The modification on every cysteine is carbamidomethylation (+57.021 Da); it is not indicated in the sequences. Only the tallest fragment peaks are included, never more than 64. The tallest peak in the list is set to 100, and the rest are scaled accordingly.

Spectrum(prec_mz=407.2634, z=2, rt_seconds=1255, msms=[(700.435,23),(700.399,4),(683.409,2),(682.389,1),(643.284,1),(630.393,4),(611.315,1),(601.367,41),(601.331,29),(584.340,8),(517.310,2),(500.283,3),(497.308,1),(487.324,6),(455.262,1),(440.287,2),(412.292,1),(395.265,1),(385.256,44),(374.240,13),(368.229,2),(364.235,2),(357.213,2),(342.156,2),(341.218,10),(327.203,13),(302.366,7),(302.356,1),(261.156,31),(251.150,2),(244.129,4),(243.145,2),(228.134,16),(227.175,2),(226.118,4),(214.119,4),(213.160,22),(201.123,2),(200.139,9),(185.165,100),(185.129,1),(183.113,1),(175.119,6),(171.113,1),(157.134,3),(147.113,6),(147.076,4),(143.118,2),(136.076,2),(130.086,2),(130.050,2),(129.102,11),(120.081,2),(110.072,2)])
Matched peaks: 147.113 = y1 +K, 261.156 = y2 +N, 374.240 = y3 +I, 487.324 = y4 +L, 601.367 = y5 +N, 700.435 = y6 +V, 213.160 = b2 +IV, 327.203 = b3 +N, 440.287 = b4 +L, 129.102 = y1-H2O, 130.086 = y1-NH3, 243.145 = y2-H2O, 244.129 = y2-NH3, 357.213 = y3-NH3, 584.340 = y5-NH3, 683.409 = y6-NH3, 185.165 = a2, 412.292 = a4, 200.139 = internal NL-CO, 214.119 = internal VN, 227.175 = internal LI, 228.134 = internal NL, 341.218 = internal NLI, 455.262 = internal NLIN
Best candidate: IVNLINK
Reliability: very high
PTMs: none | Molecular formula: C37H68N10O10 | Monoisotopic mass: 812.5120 Da | Error: +0.3 ppm | Intensity explained: 70% | Precursor neutral mass: 812.512 Da | Order not shown by the fragments: none

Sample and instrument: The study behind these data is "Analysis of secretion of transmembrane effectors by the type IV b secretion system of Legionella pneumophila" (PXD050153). Sample organism: Legionella pneumophila. Digest: trypsin. Instrument = Q Exactive; fragmentation = HCD.